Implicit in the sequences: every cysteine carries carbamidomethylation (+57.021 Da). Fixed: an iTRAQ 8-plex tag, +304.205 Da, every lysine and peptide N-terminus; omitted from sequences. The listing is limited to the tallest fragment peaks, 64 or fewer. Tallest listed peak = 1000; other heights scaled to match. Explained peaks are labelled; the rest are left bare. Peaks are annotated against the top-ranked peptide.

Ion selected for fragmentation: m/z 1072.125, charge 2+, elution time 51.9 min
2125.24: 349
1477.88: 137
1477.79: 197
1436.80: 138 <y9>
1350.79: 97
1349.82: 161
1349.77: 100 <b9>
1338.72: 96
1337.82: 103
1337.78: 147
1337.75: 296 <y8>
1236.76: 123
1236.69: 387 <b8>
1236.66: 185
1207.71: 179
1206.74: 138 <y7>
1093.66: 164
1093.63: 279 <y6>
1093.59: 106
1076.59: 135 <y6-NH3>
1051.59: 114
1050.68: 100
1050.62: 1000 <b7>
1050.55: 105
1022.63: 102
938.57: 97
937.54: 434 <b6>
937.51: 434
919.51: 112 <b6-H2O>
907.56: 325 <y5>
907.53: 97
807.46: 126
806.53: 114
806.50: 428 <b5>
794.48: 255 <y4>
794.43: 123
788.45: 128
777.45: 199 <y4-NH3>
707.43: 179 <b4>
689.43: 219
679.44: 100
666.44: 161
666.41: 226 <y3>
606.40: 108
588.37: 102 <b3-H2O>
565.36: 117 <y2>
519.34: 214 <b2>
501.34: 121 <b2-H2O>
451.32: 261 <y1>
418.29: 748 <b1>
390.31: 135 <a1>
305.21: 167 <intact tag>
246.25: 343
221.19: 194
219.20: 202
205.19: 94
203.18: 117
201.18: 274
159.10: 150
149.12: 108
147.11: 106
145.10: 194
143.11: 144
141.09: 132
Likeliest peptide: LTSTVMLWLQTNK
Est. probability: 99%
Calculated mass: 2142.2332 Da | Explained intensity: 51% | Bond coverage: 11 of 12 | Taxon: Felis catus | Residues the ladder does not order: S3-T4

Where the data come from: Sample origin: Felis catus. Cats were orally infected with Toxoplasma gondii PRU cysts or given PBS, and six organs were harvested on day 7 post-infection. iTRAQ 8-plex proteomics compared infected and control cats in each organ. Conditions of this sample: time: 7 days post-infection. Protein digestion was performed with trypsin. The instrument in this experiment was TripleTOF 5600.